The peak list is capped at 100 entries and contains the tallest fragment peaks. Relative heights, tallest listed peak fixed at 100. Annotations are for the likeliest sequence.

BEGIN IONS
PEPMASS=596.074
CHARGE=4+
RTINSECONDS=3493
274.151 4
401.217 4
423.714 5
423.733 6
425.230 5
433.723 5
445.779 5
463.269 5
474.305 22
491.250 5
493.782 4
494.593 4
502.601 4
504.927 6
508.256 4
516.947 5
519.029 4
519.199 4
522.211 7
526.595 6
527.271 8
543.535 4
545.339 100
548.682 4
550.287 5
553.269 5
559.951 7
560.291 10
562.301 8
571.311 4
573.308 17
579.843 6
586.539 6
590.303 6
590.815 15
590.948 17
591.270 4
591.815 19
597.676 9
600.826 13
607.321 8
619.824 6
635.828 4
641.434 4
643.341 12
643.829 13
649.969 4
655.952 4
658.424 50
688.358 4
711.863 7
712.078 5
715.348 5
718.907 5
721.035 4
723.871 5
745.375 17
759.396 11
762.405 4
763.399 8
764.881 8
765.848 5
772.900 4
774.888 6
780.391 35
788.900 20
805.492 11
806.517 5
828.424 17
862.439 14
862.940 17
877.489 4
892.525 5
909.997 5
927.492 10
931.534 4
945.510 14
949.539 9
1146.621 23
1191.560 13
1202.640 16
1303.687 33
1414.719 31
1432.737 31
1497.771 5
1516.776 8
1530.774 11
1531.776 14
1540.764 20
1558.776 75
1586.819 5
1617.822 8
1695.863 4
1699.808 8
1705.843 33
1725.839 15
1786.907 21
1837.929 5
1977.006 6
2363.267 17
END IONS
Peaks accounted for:
* 474.305 = y4
* 545.339 = y5
* 658.424 = y6
* 805.492 = y7
* 892.525 = y8
* 949.539 = y9
* 688.358 = b6
* 759.396 = b7
* 423.714 = b8 2+
* 945.510 = b9
* 573.308 = b11 2+
* 1202.640 = b12
* 1303.687 = b13
* 1432.737 = b14
* 745.375 = b15 2+
* 788.900 = b16 2+
* 862.439 = b17 2+
* 931.534 = y9-H2O
* 828.424 = b8-H2O
* 927.492 = b9-H2O
* 643.341 = b13-H2O 2+
* 643.829 = b13-NH3 2+
* 1414.719 = b14-H2O
* 1558.776 = b16-H2O
* 780.391 = b16-NH3 2+
* 1705.843 = b17-H2O
* 1977.006 = b20-H2O
* 591.815 = precursor-NH3 4+
* 862.940 = b17 2+ isotope
What it could be:
1. RHSGHLASVLSGTEGSFLASLVR (99%)
Modified residues: none
Molecular formula: C103H169N33O32
Calculated monoisotopic mass: 2380.2611 Da
Bonds covered: 13 of 22
Residues whose order the peaks leave open: R1-L6, L10-S11, S20-R23

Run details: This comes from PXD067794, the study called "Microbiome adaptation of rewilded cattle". The sample comes from Bos taurus. Sample conditions: material: feces; setting: rewilded free-ranging herd, forest and coastal foraging; extract: microbial cell protein, in-gel tryptic digest. Proteins were subjected to digestion with trypsin. The mass spectrometer was timsTOF Pro.